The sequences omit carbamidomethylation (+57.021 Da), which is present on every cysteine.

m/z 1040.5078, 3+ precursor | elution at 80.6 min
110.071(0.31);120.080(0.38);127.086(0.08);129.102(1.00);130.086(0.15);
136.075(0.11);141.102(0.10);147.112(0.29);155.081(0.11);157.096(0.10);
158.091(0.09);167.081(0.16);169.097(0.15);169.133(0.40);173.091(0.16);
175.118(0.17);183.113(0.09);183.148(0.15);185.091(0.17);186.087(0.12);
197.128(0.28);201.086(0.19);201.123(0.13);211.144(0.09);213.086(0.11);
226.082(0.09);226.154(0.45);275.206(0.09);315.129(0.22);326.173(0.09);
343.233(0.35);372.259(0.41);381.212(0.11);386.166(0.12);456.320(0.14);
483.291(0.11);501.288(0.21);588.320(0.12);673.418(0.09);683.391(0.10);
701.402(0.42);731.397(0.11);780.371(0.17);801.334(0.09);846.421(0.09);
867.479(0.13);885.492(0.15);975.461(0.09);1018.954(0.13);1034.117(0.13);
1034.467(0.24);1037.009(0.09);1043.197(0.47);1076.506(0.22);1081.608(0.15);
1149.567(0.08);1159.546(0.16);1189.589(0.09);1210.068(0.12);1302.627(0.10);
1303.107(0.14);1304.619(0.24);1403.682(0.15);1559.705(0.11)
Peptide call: KAMGISIPSPVMENNFVDLTEDTEEPKK
ID confidence: 0.99
Modified residues: none
Elemental formula: C135H219N33O47S2
Precursor mass error: -6.0 ppm
Bonds covered: 15 of 27
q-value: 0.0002
Neutral mass: 3118.502 Da
Peak labels: 147.112 [y1 +K]; 275.206 [y2 +K]; 372.259 [y3 +P]; 731.397 [y6 +TEE]; 846.421 [y7 +D]; 975.461 [y8 +E]; 1076.506 [y9 +T]; 1189.589 [y10 +L]; 1304.619 [y11 +D]; 1403.682 [y12 +V]; 1210.068 [y21(2+)]; 501.288 [b5]; 588.320 [b6 +S]; 701.402 [b7 +I]; 885.492 [b9 +PS]; 1081.608 [b11 +PV]; 129.102 [y1-H2O]; 130.086 [y1-NH3]; 483.291 [y4-H2O]; 183.113 [b2-NH3]; 683.391 [b7-H2O]; 867.479 [b9-H2O]; 381.212 [int(PSPV)]; 120.080 [imm(F)]

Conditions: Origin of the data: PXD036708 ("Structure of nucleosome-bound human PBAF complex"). This one is from Homo sapiens. Sample conditions: strain: Expi293F; material: purified recombinant PBAF complex bound to acetylated nucleosome; treatment: DSS cross-linking with ADP-BeF3. Proteins were subjected to digestion with trypsin. Acquisition details: instrument Q Exactive, fragmentation HCD.